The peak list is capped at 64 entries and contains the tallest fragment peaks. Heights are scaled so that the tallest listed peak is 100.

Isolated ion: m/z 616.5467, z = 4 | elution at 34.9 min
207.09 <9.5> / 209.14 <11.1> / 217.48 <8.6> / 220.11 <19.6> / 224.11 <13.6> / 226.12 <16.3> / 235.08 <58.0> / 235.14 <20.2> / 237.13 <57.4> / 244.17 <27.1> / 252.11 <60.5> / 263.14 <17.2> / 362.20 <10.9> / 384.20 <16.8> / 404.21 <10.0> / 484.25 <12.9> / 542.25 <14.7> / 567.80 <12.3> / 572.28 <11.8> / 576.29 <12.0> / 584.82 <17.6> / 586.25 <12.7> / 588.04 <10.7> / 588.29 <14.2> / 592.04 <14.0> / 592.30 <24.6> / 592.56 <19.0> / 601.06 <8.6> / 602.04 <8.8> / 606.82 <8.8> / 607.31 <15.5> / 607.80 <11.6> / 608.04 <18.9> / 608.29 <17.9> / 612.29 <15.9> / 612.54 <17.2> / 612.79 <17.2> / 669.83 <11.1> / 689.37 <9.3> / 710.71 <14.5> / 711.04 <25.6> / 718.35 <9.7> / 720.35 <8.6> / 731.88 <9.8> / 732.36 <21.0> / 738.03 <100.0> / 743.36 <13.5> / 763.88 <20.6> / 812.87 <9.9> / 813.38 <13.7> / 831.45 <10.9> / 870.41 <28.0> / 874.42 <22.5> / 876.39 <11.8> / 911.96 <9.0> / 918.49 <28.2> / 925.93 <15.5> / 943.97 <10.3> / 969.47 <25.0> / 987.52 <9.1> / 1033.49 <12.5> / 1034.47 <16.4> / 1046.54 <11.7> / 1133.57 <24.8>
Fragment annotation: 362.20 = y3 +TNK; 720.35 = y6 +TQE; 669.83 = y11 2+; 738.03 = y19 3+; 588.04 = y20 4+ +H; 252.11 = b2 +NH; 567.80 = y9-H2O 2+; 718.35 = y12-H2O 2+; 235.08 = b2-NH3; 224.11 = a2; 612.29 = p-NH3 4+; 588.29 = y20 4+ isotope; 612.54 = p-NH3 4+ isotope
Top candidate: NHPVRFGSDDEGRYLTQETNK (60%)
Precursor neutral mass: 2462.158 Da

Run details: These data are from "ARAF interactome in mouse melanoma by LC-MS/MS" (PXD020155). The sample was sourced from Mus musculus. Experimental condition: strain: NRAS-mutated mouse melanoma cells; material: cultured melanoma cells; medium: HAM F-12 with 10% fetal bovine serum; extract: anti-ARAF immunoprecipitation, on-bead tryptic digest. Digestion protease: trypsin. Acquisition details: instrument Q Exactive HF-X, fragmentation HCD.